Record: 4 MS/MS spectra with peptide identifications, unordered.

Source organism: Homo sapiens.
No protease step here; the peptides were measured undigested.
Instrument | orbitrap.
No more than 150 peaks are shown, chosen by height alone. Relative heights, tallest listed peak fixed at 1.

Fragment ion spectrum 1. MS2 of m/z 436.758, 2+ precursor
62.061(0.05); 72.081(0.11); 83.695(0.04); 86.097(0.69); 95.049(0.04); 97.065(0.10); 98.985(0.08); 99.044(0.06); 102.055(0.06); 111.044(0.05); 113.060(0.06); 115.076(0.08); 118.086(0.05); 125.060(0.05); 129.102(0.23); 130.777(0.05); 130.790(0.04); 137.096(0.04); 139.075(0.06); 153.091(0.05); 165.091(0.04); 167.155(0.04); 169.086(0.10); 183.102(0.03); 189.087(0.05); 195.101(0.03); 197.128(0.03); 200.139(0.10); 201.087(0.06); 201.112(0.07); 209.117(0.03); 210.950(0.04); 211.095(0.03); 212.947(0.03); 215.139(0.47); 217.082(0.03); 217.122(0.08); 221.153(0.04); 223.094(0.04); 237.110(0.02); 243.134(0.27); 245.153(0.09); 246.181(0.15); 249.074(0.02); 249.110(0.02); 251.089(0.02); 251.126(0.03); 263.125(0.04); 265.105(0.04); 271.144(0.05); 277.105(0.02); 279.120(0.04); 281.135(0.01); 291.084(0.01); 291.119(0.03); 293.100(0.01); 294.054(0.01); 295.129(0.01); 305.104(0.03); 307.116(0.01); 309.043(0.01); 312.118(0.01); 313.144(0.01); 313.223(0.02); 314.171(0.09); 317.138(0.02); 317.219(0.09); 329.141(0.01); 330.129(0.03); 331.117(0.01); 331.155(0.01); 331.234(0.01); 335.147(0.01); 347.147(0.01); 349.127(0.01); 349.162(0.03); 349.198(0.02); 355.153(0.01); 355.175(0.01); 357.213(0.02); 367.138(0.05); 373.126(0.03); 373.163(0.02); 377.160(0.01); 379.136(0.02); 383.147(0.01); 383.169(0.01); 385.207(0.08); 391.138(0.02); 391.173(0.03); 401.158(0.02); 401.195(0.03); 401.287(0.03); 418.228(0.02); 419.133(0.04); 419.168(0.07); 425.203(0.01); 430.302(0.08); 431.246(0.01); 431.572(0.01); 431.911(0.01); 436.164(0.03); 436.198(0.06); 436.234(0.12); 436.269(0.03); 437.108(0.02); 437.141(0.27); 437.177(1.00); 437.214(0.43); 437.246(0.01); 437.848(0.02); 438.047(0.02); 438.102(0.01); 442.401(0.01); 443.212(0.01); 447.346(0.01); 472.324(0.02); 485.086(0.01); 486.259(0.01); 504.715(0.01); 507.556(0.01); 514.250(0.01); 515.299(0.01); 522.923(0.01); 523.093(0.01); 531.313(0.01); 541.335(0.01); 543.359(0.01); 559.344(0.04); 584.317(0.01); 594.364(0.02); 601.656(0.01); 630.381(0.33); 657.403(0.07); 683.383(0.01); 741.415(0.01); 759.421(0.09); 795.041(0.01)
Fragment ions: 72.08 V immonium, 86.10 L/I immonium, 102.06 E immonium, 118.09 y1, 200.14 internal AK, 201.09 internal EA, 215.14 a2, 243.13 b2, 246.18 y2, 312.12 internal EAE-18, 313.22 internal LAK, 314.17 b3, 317.22 y3, 330.13 internal EAE, 385.21 internal AELA, 425.20 b4-18, 430.30 y4, 443.21 b4, 541.34 y5-18, 559.34 y5, 630.38 y6, 741.42 y7-18, 759.42 y7
Proposed peptide: LEAELAKV (99%)

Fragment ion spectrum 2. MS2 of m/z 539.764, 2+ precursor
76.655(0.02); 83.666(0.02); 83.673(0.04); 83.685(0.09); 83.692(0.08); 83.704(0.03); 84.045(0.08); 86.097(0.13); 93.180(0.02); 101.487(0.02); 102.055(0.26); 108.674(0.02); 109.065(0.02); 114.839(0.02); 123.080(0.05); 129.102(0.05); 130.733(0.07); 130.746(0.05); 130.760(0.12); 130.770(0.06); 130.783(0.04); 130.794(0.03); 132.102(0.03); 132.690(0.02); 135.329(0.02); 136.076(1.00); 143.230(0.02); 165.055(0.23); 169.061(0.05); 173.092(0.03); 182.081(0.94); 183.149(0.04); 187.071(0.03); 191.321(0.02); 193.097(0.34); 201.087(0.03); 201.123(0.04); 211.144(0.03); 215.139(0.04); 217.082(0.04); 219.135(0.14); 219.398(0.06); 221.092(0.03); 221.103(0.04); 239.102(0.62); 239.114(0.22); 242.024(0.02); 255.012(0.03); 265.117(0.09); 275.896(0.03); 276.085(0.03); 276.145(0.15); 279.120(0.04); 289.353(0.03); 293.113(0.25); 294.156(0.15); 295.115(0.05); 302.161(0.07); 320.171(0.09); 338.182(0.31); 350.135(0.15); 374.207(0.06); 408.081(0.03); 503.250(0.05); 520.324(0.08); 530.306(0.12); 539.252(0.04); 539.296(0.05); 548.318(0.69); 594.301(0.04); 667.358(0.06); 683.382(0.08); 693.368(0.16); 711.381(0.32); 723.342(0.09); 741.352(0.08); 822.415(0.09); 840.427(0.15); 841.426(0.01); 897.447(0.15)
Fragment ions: 84.05 E-18 immonium, 86.10 L/I immonium, 102.06 E immonium, 136.08 Y immonium, 169.06 internal EG-18, 182.08 y1, 183.15 internal PI-28, 187.07 internal EG, 201.12 internal TV, 211.14 internal PI, 221.09 y2-18, 221.10 b2-18, 239.10 y2, 239.11 b2, 265.12 internal YE-28, 293.11 internal YE, 320.17 b3-18, 338.18 b3, 350.14 y3-18, 374.21 internal PIY, 503.25 internal PIYE, 520.32 a5, 530.31 b5-18, 548.32 b5, 683.38 a6, 693.37 b6-18, 711.38 b6, 723.34 y6-18, 741.35 y6, 822.42 b7-18, 840.43 b7, 841.43 b7 M+1, 897.45 b8
Proposed peptide: HTVPIYEGY (99%)

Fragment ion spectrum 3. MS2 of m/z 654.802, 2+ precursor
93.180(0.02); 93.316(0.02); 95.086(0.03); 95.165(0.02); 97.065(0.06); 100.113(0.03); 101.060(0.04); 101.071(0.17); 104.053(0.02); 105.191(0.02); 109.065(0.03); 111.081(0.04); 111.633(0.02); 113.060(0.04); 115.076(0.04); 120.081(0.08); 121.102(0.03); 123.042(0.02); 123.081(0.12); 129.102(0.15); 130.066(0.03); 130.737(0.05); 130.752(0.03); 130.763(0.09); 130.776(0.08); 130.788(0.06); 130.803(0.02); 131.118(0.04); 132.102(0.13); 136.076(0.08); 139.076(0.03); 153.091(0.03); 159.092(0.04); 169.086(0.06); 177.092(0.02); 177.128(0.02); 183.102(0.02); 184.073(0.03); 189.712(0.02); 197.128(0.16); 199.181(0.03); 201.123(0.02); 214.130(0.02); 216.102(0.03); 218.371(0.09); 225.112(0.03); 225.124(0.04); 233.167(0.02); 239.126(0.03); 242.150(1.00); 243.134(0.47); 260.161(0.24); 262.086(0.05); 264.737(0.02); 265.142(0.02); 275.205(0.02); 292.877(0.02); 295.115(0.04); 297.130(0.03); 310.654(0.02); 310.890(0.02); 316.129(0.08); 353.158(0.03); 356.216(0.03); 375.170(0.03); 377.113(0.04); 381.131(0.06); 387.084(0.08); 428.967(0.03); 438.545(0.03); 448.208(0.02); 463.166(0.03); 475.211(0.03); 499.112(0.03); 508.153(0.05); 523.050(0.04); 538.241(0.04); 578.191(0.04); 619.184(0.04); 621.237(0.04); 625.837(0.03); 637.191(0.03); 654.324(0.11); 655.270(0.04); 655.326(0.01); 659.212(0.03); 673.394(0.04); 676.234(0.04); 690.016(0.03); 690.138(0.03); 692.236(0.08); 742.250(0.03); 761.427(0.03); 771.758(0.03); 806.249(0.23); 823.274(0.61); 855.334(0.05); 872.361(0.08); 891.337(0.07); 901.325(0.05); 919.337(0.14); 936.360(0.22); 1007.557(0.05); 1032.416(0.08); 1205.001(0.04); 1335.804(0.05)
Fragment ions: 101.07 Q immonium, 104.05 M immonium, 132.10 y1, 159.09 W immonium, 242.15 y2-18, 243.13 y2-17, 260.16 y2, 316.13 b2, 356.22 y3-17, 377.11 internal M(ox)DN, 463.17 b3, 508.15 internal M(ox)DNM, 578.19 b4, 692.24 b5, 806.25 b6-17, 823.27 b6, 872.36 b7-64, 919.34 b7-17, 936.36 b7, 1032.42 b8-17
Proposed peptide: WEM(ox)DNMLIQI (98%)

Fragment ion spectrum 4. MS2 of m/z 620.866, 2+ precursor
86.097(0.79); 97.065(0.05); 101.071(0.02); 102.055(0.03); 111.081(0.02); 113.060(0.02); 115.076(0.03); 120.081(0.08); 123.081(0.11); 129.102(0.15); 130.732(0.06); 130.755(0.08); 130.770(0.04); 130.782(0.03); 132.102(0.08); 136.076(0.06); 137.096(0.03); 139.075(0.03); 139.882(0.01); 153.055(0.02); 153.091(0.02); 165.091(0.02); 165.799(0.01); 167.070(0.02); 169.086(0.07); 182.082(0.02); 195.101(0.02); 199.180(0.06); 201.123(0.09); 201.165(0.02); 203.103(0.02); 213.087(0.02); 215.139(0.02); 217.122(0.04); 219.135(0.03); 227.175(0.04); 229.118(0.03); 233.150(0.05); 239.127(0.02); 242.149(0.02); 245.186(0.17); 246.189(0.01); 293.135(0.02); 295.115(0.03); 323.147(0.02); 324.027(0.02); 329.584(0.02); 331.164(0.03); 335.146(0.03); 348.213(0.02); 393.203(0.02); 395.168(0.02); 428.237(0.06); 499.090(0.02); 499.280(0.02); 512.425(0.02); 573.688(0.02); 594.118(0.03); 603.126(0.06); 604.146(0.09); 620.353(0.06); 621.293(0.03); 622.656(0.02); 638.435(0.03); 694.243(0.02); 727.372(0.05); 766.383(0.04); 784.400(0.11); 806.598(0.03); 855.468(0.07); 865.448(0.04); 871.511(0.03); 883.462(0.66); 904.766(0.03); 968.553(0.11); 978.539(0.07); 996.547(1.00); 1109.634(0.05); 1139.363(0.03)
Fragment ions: 86.10 L/I immonium, 102.06 a1, 132.10 y1, 201.12 a2, 227.18 y2-18, 229.12 b2, 245.19 y2, 246.19 y2 M+1, 727.37 b6, 766.38 b7-18, 784.40 b7, 855.47 a8, 865.45 b8-18, 883.46 b8, 968.55 a9, 978.54 b9-18, 996.55 b9, 1109.63 b10
Proposed peptide: EVIRNDGVLLL (95%)